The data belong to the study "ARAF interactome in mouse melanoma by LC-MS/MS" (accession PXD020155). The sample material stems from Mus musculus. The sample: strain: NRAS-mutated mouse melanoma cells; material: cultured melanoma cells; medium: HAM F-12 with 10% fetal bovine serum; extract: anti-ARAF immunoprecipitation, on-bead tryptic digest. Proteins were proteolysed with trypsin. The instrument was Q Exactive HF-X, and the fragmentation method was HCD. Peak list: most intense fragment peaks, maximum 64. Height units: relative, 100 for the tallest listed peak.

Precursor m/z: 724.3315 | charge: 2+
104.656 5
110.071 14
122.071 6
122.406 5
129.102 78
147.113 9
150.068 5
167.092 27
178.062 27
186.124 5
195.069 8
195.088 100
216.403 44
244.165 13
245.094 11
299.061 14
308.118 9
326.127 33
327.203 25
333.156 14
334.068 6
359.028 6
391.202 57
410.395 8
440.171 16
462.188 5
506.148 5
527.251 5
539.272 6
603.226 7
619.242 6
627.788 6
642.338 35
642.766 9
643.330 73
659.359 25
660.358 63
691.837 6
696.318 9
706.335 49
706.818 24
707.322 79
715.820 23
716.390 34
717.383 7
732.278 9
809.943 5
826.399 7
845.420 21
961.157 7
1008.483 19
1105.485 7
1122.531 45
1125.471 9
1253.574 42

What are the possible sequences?
1) GHMNYEGPGMARK	firm

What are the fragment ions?
195.088: b2
129.102: y1-H2O
1122.531: y10
1253.574: y11
642.338: y6-NH3
716.390: y7
326.127: b3
167.092: a2
659.359: y6
715.820: parent-NH3^2+
845.420: y8
1008.483: y9
440.171: b4
110.071: immonium H
308.118: b3-H2O
642.766: b12-NH3^2+
147.113: y1
732.278: b6
603.226: b5

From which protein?
Serine/threonine-protein kinase WNK1 (Wnk1, P83741), residues 2267 to 2279.

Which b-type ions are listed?
b2, b3, b4, b5 and b6.